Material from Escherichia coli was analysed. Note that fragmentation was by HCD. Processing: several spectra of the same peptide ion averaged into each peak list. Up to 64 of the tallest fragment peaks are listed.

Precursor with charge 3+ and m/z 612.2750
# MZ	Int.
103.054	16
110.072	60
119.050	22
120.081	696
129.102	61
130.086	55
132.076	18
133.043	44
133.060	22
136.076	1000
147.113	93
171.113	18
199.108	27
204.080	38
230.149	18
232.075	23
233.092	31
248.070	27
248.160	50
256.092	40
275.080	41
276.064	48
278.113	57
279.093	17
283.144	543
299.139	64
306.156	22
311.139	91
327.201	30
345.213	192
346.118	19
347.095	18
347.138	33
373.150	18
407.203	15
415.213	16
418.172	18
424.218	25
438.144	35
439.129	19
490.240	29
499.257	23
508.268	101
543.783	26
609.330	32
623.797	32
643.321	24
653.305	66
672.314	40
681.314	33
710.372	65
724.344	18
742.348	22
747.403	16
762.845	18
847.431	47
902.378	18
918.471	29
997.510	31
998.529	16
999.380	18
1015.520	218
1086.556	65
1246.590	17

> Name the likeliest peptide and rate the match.
FYYN[+0.9840]C[+57.0215]APAHTTYPTK (confidence 99%)

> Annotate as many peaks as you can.
147.113 y(1); 248.160 y(2); 345.213 y(3); 609.330 y(5); 710.372 y(6); 847.431 y(7); 424.218 y(7)(2+); 918.471 y(8); 1015.520 y(9); 1086.556 y(10); 543.783 y(10)(2+); 1246.590 y(11); 623.797 y(11)(2+); 681.314 y(12)(2+); 762.845 y(13)(2+); 311.139 b(2); 129.102 y(1)-H2O; 130.086 y(1)-NH3; 230.149 y(2)-H2O; 327.201 y(3)-H2O; 415.213 y(7)-H2O(2+); 997.510 y(9)-H2O; 499.257 y(9)-H2O(2+); 672.314 y(12)-H2O(2+); 283.144 a(2); 171.113 internal PT-CO; 199.108 internal PT; 204.080 internal C[+57.0215]A-CO; 232.075 internal C[+57.0215]A; 248.070 internal N[+0.9840]C[+57.0215]-CO; 276.064 internal N[+0.9840]C[+57.0215]; 279.093 internal YN[+0.9840]; 306.156 internal PAH; 407.203 internal PAHT; 439.129 internal YN[+0.9840]C[+57.0215]; 110.072 immonium H; 120.081 immonium F; 133.043 immonium C(cam); 136.076 immonium Y; 998.529 y(9)-H2O M+1

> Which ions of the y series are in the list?
y1, y2, y3, y5, y6, y7, y8, y9, y10, y11, y12 and y13.

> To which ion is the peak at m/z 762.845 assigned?
At m/z 762.845 the ion is y(13)(2+), which denotes the last 13 residues (YNCAPAHTTYPTK), charge 2+.

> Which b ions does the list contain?
b2.